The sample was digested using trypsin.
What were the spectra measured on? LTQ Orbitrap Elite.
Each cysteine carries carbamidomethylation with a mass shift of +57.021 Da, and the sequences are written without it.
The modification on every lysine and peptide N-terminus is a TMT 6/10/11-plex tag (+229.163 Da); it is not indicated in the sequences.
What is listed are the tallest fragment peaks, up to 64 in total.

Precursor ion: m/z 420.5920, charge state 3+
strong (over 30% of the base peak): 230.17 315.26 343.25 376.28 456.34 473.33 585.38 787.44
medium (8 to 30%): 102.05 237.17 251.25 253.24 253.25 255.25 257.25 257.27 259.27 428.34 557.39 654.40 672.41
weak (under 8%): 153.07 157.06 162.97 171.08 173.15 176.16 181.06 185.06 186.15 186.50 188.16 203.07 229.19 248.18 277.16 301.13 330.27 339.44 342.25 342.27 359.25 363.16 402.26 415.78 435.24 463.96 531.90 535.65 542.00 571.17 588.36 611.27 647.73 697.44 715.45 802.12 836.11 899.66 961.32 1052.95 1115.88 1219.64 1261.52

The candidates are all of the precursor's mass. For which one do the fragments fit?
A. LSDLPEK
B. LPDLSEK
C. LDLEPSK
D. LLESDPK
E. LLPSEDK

D - LLESDPK. Looking at matched b and y ions, we get 3 for A, 2 for B, 2 for C, 9 for D and 3 for E.

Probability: 95%
Assignments: 473.33 is y(2)+, 376.28 is y(1)+, 343.25 is b(1)+, 230.17 is cleaved tag, 456.34 is b(2)+, 787.44 is b(5)+, 585.38 is b(3)+, 315.26 is a(1)+, 237.17 is y(2)++, 654.40 is b(4)-H2O+, 102.05 is Imm-E, 428.34 is a(2)+, 557.39 is a(3)+, 672.41 is b(4)+, 203.07 is int(SD), 359.25 is y(1)-NH3+, 588.36 is y(3)+, 185.06 is int(SD-H2O)